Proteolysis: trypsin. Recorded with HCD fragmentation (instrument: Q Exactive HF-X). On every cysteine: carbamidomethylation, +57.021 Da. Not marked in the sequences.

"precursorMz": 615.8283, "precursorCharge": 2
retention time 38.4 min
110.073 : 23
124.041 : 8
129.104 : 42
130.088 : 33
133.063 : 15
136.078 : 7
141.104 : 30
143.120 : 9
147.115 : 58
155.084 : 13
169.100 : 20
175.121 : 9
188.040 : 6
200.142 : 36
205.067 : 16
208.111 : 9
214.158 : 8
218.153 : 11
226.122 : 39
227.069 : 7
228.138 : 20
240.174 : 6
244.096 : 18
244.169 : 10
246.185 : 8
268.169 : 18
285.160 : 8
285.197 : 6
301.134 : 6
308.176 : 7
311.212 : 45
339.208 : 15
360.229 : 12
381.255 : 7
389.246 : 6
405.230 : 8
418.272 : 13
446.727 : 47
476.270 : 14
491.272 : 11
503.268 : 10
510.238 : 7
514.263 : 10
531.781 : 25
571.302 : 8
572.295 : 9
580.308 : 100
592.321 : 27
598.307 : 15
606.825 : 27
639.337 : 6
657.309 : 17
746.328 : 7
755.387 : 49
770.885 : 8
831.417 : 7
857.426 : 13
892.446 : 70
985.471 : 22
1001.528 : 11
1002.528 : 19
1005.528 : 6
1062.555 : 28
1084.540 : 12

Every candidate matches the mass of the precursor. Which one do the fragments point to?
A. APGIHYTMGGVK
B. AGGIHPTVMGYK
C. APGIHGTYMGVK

Option A, APGIHYTMGGVK. The b and y ions that match come to 20 for A, 3 for B and 16 for C.

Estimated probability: 0.99
What each peak is:
110.073,H immonium
129.104,y1-H2O
130.088,y1-NH3
136.078,Y immonium
141.104,a2
147.115,y1
155.084,int PG
169.100,b2
208.111,b3-H2O
226.122,b3
246.185,y2
268.169,int PGI
285.197,y3-H2O
301.134,int HY
308.176,int GIH
311.212,a4
339.208,b4
360.229,y4
405.230,int PGIH
446.727,y8^2+
476.270,b5
491.272,y5
503.268,y9^2+
531.781,y10^2+
571.302,y11-H2O^2+
580.308,y11^2+
592.321,y6
606.825,p-H2O^2+
639.337,b6
755.387,y7
892.446,y8
985.471,b10
1005.528,y9
1062.555,y10
1084.540,b11